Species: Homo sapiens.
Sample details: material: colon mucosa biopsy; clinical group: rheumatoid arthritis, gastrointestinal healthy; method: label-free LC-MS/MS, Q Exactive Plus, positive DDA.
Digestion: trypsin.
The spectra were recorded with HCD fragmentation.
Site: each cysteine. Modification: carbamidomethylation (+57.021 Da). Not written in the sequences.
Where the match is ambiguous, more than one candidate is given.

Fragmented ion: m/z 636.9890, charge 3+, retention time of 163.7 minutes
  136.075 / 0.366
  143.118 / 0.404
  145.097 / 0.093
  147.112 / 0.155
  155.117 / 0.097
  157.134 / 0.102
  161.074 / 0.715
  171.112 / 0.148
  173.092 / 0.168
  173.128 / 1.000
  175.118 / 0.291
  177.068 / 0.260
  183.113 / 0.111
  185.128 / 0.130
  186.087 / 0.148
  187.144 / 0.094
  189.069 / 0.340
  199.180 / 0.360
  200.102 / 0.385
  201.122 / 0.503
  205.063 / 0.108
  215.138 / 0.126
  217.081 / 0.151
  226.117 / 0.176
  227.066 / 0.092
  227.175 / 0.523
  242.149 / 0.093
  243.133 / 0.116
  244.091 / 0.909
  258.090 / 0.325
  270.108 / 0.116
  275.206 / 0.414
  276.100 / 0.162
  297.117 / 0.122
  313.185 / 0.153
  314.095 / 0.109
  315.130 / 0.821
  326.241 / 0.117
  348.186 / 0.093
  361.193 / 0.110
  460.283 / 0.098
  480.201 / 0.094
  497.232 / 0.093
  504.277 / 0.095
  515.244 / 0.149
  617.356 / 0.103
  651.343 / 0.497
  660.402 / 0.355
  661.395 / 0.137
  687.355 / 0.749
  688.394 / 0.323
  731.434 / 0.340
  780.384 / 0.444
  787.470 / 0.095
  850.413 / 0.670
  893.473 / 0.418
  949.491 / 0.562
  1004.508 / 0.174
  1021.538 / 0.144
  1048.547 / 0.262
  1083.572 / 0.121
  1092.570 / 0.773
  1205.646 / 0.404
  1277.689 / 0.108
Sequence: GMSIDQALAQLEFNDKK with an M+1 precursor
ID confidence: strong
Modified residues: none | Molecular formula: C82H134N22O28S | Theoretical neutral mass: 1906.9459 Da | Intensity explained: 34% | Protein match: Large ribosomal subunit protein uL22m (MRPL22, Q9NWU5) | Location: 90-106 | Stretches of unproven order: G1-M2, I4-A7, N14-D15
Peaks accounted for: 147.112 = y1+, 161.074 = a2+, 189.069 = b2+, 258.090 = b3-H2O+, 275.206 = y2+, 276.100 = b3+, 313.185 = internal QAL, 315.130 = internal DQA, 504.277 = y4+, 651.343 = y5+, 780.384 = y6+, 893.473 = y7+, 1004.508 = y8-NH3+, 1021.538 = y8+, 1092.570 = y9+, 1205.646 = y10+